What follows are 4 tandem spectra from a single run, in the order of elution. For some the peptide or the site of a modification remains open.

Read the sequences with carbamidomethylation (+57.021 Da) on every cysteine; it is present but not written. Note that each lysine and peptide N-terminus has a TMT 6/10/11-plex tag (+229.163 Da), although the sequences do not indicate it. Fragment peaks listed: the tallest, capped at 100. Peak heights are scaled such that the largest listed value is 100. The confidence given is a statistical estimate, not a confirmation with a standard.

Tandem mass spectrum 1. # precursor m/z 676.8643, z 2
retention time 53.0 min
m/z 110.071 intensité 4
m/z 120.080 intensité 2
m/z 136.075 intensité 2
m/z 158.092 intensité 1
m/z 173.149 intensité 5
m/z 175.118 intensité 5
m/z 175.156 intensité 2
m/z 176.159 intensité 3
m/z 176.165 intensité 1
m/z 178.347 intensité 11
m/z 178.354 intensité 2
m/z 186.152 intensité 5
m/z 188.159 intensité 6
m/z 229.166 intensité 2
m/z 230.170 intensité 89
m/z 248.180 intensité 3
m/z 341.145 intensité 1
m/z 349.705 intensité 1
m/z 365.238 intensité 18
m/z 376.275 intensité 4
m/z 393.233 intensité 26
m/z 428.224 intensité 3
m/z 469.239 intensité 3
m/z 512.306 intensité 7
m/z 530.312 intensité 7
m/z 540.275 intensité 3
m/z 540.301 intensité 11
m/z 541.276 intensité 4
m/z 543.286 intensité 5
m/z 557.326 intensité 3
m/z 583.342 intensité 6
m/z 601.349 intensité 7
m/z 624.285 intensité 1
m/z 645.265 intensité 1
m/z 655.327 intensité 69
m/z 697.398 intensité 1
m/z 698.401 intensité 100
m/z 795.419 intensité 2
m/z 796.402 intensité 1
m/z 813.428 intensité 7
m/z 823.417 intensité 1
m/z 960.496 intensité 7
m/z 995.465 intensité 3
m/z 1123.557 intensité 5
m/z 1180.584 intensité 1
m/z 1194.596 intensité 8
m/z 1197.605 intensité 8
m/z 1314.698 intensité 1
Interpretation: YFDPAN[Ammonia-loss]GK
Match probability: 70%
Competing matches: n/a
Explained peaks: {"376.275": "y1", "530.312": "y3", "601.349": "y4", "698.401": "y5", "349.705": "y5++", "813.428": "y6", "960.496": "y7", "393.233": "b1", "540.301": "b2", "655.327": "b3", "823.417": "b5", "583.342": "y4-H2O", "795.419": "y6-H2O", "796.402": "y6-NH3", "365.238": "a1", "512.306": "a2", "120.080": "imm(F)", "136.075": "imm(Y)", "230.170": "cleaved tag"}

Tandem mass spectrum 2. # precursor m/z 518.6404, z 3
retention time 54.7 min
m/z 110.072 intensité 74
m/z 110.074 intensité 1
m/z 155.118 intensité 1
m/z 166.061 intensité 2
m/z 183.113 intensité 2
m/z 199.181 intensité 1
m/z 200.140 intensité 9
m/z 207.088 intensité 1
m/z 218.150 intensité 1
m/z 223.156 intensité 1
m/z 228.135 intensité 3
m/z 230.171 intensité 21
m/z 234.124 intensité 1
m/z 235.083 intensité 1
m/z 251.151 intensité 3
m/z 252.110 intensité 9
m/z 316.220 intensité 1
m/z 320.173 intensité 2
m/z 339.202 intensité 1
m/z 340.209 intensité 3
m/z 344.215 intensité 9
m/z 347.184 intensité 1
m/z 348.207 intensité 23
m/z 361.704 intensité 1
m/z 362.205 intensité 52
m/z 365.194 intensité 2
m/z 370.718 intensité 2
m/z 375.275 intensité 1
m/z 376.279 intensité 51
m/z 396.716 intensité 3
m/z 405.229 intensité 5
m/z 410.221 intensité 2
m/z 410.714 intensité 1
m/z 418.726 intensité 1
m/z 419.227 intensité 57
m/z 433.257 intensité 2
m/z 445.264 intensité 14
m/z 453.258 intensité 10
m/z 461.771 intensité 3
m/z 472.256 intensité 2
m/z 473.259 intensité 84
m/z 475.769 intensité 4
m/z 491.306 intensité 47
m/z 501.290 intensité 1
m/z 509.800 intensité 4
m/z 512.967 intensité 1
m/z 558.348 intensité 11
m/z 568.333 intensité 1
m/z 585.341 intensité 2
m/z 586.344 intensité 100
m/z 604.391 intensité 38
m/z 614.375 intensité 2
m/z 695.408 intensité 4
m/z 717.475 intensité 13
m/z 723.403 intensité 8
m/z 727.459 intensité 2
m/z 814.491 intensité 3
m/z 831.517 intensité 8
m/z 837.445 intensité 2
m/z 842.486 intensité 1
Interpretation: NELHNLLDK
Match probability: 99%
Competing matches: n/a
Chemical formula: C63[13C]8H118N16[15N]2O20
Bond coverage: 8 of 8
Explained peaks: {"376.279": "y1", "491.306": "y2", "604.391": "y3", "717.475": "y4", "831.517": "y5", "344.215": "b1", "473.259": "b2", "586.344": "b3", "723.403": "b4", "362.205": "b4++", "837.445": "b5", "419.227": "b5++", "475.769": "b6++", "814.491": "y5-NH3", "568.333": "b3-H2O", "410.221": "b5-H2O++", "410.714": "b5-NH3++", "316.220": "a1", "445.264": "a2", "558.348": "a3", "695.408": "a4", "512.967": "precursor-NH3+++", "200.140": "internal NL-CO", "223.156": "internal LH-CO", "228.135": "internal NL", "251.151": "internal LH", "252.110": "internal HN", "365.194": "internal LHN", "110.072": "imm(H)", "230.171": "cleaved tag"}

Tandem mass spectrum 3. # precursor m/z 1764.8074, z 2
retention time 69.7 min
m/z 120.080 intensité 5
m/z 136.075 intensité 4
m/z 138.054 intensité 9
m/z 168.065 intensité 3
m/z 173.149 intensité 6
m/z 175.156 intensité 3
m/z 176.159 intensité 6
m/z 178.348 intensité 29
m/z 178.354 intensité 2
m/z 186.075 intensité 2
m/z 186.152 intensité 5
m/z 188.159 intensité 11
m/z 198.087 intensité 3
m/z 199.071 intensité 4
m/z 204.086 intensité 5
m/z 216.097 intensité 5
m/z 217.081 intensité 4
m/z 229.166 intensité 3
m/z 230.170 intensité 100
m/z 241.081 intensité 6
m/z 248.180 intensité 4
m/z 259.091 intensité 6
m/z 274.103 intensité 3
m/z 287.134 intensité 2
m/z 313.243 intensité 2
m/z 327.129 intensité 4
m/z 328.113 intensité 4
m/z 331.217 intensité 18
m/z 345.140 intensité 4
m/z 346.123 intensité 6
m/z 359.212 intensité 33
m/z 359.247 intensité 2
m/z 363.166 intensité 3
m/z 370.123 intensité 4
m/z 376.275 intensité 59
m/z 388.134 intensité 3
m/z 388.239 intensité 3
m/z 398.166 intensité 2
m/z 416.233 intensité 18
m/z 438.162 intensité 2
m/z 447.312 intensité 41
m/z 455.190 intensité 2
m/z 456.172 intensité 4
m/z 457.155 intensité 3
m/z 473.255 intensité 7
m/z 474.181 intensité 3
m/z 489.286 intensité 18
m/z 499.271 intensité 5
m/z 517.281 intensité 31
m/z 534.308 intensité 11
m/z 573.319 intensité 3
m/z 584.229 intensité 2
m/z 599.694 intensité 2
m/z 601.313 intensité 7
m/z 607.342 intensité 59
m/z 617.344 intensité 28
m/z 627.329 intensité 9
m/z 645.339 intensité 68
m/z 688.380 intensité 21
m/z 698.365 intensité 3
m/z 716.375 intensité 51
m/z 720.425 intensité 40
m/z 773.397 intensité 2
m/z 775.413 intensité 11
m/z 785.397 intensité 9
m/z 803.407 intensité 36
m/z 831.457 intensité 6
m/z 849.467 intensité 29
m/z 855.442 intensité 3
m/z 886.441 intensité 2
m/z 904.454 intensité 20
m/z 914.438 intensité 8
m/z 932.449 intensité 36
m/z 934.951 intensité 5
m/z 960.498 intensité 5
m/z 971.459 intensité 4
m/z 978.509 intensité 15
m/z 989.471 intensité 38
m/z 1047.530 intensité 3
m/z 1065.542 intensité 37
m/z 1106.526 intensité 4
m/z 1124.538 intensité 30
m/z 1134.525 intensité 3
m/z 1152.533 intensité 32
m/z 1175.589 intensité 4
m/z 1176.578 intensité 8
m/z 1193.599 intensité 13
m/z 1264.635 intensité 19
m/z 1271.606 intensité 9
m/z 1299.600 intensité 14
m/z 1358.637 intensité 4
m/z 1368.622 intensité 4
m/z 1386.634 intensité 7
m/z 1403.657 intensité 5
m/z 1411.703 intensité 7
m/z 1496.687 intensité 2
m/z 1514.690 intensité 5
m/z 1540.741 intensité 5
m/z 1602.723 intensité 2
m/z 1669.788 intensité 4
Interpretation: EGTQASEGYFSQSQEEEFAQSEELCAK at M+1
Match probability: 95%
Competing matches: n/a
Chemical formula: C144[13C]8H229N35[15N]2O57S
Bond coverage: 24 of 26
Organism: Homo sapiens
Explained peaks: {"376.275": "y1", "447.312": "y2", "607.342": "y3", "720.425": "y4", "849.467": "y5", "978.509": "y6", "1065.542": "y7", "1193.599": "y8", "1264.635": "y9", "1411.703": "y10", "1540.741": "y11", "1669.788": "y12", "359.212": "b1", "416.233": "b2", "517.281": "b3", "645.339": "b4", "716.375": "b5", "803.407": "b6", "932.449": "b7", "989.471": "b8", "1152.533": "b9", "1299.600": "b10", "1386.634": "b11", "1514.690": "b12", "359.247": "y1-NH3", "831.457": "y5-H2O", "960.498": "y6-H2O", "1047.530": "y7-H2O", "1175.589": "y8-H2O", "1176.578": "y8-NH3", "499.271": "b3-H2O", "627.329": "b4-H2O", "698.365": "b5-H2O", "785.397": "b6-H2O", "914.438": "b7-H2O", "971.459": "b8-H2O", "1134.525": "b9-H2O", "1368.622": "b11-H2O", "1496.687": "b12-H2O", "331.217": "a1", "388.239": "a2", "489.286": "a3", "617.344": "a4", "688.380": "a5", "775.413": "a6", "904.454": "a7", "1124.538": "a9", "1271.606": "a10", "1358.637": "a11", "198.087": "internal SQ-H2O", "199.071": "internal SE-H2O", "216.097": "internal SQ", "217.081": "internal SE", "241.081": "internal EE-H2O", "259.091": "internal EE", "274.103": "internal SEG", "287.134": "internal GTQ", "327.129": "internal SQE-H2O", "328.113": "internal SEE-H2O", "345.140": "internal SQE", "346.123": "internal SEE", "363.166": "internal FSQ", "370.123": "internal EEE-H2O", "388.134": "internal EEE", "455.190": "internal GYFS", "474.181": "internal SQEE", "120.080": "imm(F)", "136.075": "imm(Y)", "230.170": "cleaved tag"}

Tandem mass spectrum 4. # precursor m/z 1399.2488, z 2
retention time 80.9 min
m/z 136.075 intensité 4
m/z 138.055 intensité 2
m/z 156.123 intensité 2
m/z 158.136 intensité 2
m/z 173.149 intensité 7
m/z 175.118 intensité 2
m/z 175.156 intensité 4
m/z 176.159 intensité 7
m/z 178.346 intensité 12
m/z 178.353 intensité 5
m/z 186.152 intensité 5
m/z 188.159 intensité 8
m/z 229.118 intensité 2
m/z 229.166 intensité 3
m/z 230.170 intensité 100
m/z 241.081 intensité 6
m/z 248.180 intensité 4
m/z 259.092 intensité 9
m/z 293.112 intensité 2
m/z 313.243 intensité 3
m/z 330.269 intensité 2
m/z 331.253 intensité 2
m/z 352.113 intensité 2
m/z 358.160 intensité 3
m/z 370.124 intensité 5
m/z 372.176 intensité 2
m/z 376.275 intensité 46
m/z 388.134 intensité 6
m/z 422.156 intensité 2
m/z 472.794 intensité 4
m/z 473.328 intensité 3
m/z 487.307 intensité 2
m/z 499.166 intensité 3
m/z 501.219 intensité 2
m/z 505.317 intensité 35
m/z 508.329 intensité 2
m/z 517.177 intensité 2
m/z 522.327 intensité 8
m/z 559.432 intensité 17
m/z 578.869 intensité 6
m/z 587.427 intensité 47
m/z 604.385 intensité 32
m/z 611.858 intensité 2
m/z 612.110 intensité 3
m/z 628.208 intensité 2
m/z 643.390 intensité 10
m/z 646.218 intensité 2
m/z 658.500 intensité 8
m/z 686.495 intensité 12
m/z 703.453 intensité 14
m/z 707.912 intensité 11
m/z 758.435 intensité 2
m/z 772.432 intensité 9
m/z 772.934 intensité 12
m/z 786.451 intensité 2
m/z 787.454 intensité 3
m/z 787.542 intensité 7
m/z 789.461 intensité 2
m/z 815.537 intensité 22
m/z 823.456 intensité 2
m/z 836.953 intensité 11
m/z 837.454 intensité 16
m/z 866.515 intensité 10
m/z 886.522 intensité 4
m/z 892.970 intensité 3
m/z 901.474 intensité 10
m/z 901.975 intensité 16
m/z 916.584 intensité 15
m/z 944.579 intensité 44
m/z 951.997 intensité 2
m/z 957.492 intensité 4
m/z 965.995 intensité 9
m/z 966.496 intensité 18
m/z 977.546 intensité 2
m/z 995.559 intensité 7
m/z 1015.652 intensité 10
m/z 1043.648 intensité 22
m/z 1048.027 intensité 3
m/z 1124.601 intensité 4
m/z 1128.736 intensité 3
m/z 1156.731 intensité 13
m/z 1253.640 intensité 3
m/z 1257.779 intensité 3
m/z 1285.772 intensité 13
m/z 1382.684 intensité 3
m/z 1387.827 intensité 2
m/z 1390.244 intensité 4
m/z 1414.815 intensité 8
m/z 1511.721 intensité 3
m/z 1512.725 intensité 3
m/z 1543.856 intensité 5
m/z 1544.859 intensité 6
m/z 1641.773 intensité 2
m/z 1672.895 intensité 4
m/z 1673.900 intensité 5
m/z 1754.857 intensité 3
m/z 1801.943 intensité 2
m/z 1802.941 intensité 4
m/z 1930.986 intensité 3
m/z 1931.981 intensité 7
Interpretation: KVEEVLEEEEEEYVVEK at M+1
Match probability: 99%
Competing matches: n/a
Chemical formula: C116[13C]12H205N22[15N]3O43
Bond coverage: 16 of 16
Explained peaks: {"376.275": "y1", "505.317": "y2", "604.385": "y3", "703.453": "y4", "866.515": "y5", "995.559": "y6", "1124.601": "y7", "1253.640": "y8", "1382.684": "y9", "1511.721": "y10", "587.427": "b1", "686.495": "b2", "815.537": "b3", "944.579": "b4", "1043.648": "b5", "1156.731": "b6", "1285.772": "b7", "1414.815": "b8", "707.912": "b8++", "1543.856": "b9", "772.432": "b9++", "1672.895": "b10", "836.953": "b10++", "1801.943": "b11", "901.474": "b11++", "1930.986": "b12", "965.995": "b12++", "487.307": "y2-H2O", "977.546": "y6-H2O", "892.970": "b11-NH3++", "559.432": "a1", "658.500": "a2", "787.542": "a3", "916.584": "a4", "1015.652": "a5", "1128.736": "a6", "1257.779": "a7", "1390.244": "precursor-NH3++", "229.118": "internal VE", "241.081": "internal EE-H2O", "259.092": "internal EE", "293.112": "internal EY", "358.160": "internal VEE", "370.124": "internal EEE-H2O", "372.176": "internal LEE", "388.134": "internal EEE", "422.156": "internal EEY", "501.219": "internal LEEE", "517.177": "internal EEEE", "136.075": "imm(Y)", "230.170": "cleaved tag", "772.934": "b9++ 13C", "837.454": "b10++ 13C", "901.975": "b11++ 13C", "966.496": "b12++ 13C", "1512.725": "y10 13C", "1544.859": "b9 13C", "1673.900": "b10 13C", "1802.941": "b11 13C", "1931.981": "b12 13C"}

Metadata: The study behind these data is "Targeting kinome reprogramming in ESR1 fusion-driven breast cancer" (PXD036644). The study's record names Homo sapiens and Mus musculus. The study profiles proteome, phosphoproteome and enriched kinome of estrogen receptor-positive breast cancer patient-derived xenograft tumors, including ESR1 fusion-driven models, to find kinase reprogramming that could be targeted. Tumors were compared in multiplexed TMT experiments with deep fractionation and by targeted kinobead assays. Cryo-pulverized tumors lysed in 8M urea, LysC/trypsin digested, TMT11 labelled, high-pH RP fractionated (96 to 25 fractions); Fe-NTA phosphopeptide enrichment; Easy-nLC 1200 with Orbitrap Fusion Lumos, HCD. Peptides were generated by digestion with trypsin. Fragmented by HCD.